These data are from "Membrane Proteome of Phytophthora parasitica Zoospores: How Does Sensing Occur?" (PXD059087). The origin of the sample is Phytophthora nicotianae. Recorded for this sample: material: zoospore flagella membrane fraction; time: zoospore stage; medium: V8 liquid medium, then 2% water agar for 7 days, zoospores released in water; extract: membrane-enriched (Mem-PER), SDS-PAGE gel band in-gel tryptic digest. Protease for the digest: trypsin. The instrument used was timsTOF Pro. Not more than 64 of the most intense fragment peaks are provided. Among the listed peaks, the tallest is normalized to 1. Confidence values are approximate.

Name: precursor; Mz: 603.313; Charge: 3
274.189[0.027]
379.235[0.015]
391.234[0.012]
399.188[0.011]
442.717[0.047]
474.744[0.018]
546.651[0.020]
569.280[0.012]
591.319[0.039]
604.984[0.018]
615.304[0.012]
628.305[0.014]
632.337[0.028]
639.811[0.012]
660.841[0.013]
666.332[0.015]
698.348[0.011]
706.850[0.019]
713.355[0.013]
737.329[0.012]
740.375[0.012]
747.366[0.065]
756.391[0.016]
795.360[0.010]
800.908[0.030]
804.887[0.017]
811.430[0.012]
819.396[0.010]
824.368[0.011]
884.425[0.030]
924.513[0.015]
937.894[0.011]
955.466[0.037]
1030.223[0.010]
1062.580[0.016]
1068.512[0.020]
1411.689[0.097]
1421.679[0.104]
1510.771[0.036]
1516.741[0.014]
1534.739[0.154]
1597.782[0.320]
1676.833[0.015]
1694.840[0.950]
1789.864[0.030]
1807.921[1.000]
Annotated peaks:
| m/z | ion |
|---|---|
| 274.189 | y2+ |
| 379.235 | b4-H2O+ |
| 399.188 | internal PSVD |
| 442.717 | y8++ |
| 591.319 | y11++ |
| 615.304 | y6-NH3+ |
| 632.337 | y6+ |
| 740.375 | b7+ |
| 747.366 | y7+ |
| 884.425 | y8+ |
| 924.513 | b9+ |
| 955.466 | y9+ |
| 1411.689 | y13+ |
| 1510.771 | y14+ |
| 1516.741 | b15-H2O+ |
| 1534.739 | b15+ |
| 1597.782 | y15+ |
| 1676.833 | y16-H2O+ |
| 1694.840 | y16+ |
| 1807.921 | parent+ |
Best hit: LPSVDDILAHDGSVDVR
Match probability: 99%
Alternative assignments: none in contention
Mods: none | Molecular formula: C77H126N22O28 | Calculated monoisotopic mass: 1806.9112 Da | Cleavages seen: 11 of 16 | Organism: Phytophthora nicotianae | Neutral mass: 1806.917 Da